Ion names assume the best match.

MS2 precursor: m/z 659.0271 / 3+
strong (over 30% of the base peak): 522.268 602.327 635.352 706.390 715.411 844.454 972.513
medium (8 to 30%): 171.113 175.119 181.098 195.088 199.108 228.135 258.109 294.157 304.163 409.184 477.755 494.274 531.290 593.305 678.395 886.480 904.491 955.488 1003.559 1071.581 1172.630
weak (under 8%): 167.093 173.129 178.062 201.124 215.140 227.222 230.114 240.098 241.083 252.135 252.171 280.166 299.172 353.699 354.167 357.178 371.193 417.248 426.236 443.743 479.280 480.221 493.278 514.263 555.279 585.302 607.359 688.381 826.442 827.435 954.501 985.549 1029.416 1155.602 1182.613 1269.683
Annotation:
y1: 175.119
y2: 304.163
y3: 417.248
y4: 531.290
y5: 602.327
y6: 715.411
y7: 844.454
y8: 972.513
y9: 1071.581
y10: 1172.630
y11: 1269.683
b2: 195.088
b3: 294.157
b4: 409.184
b5: 522.268
b6: 635.352
b7: 706.390
b7 2+: 353.699
b9: 904.491
b10: 1003.559
y4-NH3: 514.263
y5-NH3: 585.302
y7-H2O: 826.442
y7-NH3: 827.435
y8-H2O: 954.501
y8-NH3: 955.488
y8-H2O 2+: 477.755
y10-NH3: 1155.602
b7-H2O: 688.381
b9-H2O: 886.480
b9-H2O 2+: 443.743
b10-H2O: 985.549
b10-H2O 2+: 493.278
a2: 167.093
a5: 494.274
a6: 607.359
a7: 678.395
int. PT-CO: 171.113
int. TV-CO: 173.129
int. PT-H2O: 181.098
int. PT: 199.108
int. TV: 201.124
int. VQ: 228.135
int. QE-CO: 230.114
int. QE-H2O: 240.098
int. QE: 258.109
int. LAN: 299.172
int. VQE: 357.178
int. QEL: 371.193
int. PTVQ: 426.236
int. PTVQE: 555.279
Possible identities:
1. GHVDILAPTVQELANLER, 0.99
Calculated monoisotopic mass: 1974.0534 Da; Explained intensity: 93%; Protein: ATP-dependent RNA helicase (ddx1, F1R2L8); Species: Danio rerio; Observed mass: 1974.059 Da; Order not fixed by the main ion series: G1-H2

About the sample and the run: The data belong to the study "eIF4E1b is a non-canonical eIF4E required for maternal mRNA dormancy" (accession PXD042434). Organism of origin: Danio rerio. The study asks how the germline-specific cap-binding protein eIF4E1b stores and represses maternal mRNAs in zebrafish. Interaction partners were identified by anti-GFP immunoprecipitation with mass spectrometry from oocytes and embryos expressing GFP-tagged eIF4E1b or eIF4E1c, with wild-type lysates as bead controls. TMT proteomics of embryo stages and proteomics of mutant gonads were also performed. Anti-GFP agarose immunoprecipitation from oocyte or embryo lysates, on-bead tryptic digestion; nanoLC (PepMap C18, 120 min gradient) on Orbitrap Exploris 480 or Orbitrap Eclipse with FAIMS, data-dependent acquisition. Digest: trypsin. Fragmentation was done with HCD.